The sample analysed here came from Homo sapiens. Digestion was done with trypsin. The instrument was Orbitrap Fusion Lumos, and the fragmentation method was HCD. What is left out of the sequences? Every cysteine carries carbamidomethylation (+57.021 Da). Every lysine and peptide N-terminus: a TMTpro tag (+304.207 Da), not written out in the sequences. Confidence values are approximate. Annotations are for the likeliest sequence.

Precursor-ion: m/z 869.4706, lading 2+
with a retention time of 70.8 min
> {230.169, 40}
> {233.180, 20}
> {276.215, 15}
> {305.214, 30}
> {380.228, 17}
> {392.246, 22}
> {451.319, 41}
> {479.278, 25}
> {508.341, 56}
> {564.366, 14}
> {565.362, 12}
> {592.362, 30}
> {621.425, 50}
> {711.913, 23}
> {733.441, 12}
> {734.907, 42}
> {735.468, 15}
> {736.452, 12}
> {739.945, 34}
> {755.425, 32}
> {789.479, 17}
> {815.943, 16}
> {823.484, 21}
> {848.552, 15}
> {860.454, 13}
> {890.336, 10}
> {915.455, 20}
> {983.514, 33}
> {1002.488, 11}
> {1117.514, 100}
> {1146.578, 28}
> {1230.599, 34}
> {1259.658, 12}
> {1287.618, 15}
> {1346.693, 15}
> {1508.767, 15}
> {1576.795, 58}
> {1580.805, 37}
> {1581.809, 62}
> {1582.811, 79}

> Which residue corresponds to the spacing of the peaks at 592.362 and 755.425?
The gap equals 163.063 and corresponds to tyrosine (Y), which has a residue mass of 163.063.

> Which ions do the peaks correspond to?
y1 451.32; y2 508.34; y3 621.43; y4 736.45; y5 823.48; y6 983.51; y7 1146.58; y8 1259.66; y9 1346.69; b1 392.25; b2 479.28; b3 592.36; b4 755.43; b5 915.46; b6 1002.49; b7 1117.51; b8 1230.60; b9 1287.62; a3 564.37; tag ion 305.21

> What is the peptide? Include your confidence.
SSLYCSDIGK
Match probability: 99%

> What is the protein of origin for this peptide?
2-oxoadipate dehydrogenase complex component E1 (DHTKD1, Q96HY7), residues 379 to 388.